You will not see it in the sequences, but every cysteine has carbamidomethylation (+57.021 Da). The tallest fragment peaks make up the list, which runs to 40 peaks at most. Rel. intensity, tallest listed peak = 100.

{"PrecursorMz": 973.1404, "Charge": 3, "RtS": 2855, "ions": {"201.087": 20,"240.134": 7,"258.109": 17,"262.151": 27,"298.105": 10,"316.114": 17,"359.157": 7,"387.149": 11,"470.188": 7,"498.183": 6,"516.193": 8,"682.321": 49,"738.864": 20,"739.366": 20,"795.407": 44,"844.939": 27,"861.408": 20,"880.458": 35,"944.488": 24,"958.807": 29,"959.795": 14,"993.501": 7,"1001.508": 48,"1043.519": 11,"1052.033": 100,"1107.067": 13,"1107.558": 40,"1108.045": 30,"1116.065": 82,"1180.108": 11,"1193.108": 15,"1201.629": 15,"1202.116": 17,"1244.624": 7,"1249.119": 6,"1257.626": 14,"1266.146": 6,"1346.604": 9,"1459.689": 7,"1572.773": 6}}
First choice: AEGEEK[+43.0058]QTNQAVLISMQRPGSQTESR
Match probability: 90%
PTMs: carbamylation on K6 | Molecular formula: C117H197N39O46S | Calculated mass: 2916.3996 Da | Precursor error: -0.1 ppm | Share of listed intensity explained: 82% | Bond coverage: 15 of 25 | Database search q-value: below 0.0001 | Protein match: Uncharacterized protein (DPMN_108715, A0A9D4K9F4) | Order not fixed by the main ion series: A1-E2, S15-R18, P19-E24, S25-R26
Peak identities:
| m/z | ion |
|---|---|
| 201.087 | b_2 |
| 258.109 | b_3 |
| 262.151 | y_2 |
| 298.105 | int(EGE-H2O) |
| 316.114 | int(EGE) |
| 359.157 | a_4 |
| 387.149 | b_4 |
| 498.183 | b_5-H2O |
| 516.193 | b_5 |
| 682.321 | y_12(2+) |
| 738.864 | y_13(2+) |
| 739.366 | y_13(2+) iso1 |
| 795.407 | y_14(2+) |
| 844.939 | y_15(2+) |
| 861.408 | y_8 |
| 880.458 | y_16(2+) |
| 944.488 | y_17(2+) |
| 1001.508 | y_18(2+) |
| 1043.519 | y_19-NH3(2+) |
| 1052.033 | y_19(2+) |
| 1107.067 | y_20-H2O(2+) |
| 1107.558 | y_20-NH3(2+) |
| 1116.065 | y_20(2+) |
| 1193.108 | y_21-NH3(2+) |
| 1257.626 | y_22-NH3(2+) |
| 1346.604 | y_12-NH3 |
| 1459.689 | y_13-NH3 |
| 1572.773 | y_14-NH3 |

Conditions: In terms of species, the sample is from Dreissena polymorpha. Peptides were generated by digestion with trypsin. What were the spectra measured on? Q Exactive HF.